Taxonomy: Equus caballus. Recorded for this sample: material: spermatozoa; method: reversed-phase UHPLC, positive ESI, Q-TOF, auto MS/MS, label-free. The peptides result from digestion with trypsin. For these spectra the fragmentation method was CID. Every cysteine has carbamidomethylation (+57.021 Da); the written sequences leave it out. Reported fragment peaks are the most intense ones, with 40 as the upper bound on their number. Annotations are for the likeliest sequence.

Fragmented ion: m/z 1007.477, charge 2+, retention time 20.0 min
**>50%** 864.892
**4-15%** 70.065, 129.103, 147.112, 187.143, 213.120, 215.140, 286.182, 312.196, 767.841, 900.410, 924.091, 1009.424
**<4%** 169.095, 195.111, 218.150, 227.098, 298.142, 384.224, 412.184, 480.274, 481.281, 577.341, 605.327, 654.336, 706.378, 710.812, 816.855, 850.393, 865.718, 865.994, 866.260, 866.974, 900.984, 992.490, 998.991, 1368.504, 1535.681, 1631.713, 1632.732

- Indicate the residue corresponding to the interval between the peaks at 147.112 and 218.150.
  The step is 71.038; alanine (A) has residue mass 71.037 and matches it.

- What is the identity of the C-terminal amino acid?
  Lysine (K).

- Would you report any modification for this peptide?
  Nope.

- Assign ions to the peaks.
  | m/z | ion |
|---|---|
| 70.065 | immonium P |
| 129.103 | y1-H2O |
| 147.112 | y1 |
| 187.143 | a2 |
| 195.111 | int PP |
| 215.140 | b2 |
| 218.150 | y2 |
| 286.182 | b3 |
| 298.142 | int PEA |
| 480.274 | b5 |
| 577.341 | b6 |
| 605.327 | int PPPEAL |
| 706.378 | b7 |
| 710.812 | y12-NH3++ |
| 767.841 | y13++ |
| 864.892 | y15++ |
| 900.410 | y16++ |
| 1009.424 | y8 |
| 1631.713 | y14 |

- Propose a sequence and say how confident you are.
  TLAPPPEALDCPTCCLAK
Assignment confidence: 99%

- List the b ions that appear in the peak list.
  b2, b3, b5, b6 and b7.

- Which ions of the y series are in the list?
  y1, y2, y8, y13, y14, y15 and y16.

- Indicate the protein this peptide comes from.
  BTB domain-containing protein (LOC100066986, F7A6Z7), residues 564 to 581.

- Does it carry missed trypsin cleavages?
  No site was missed.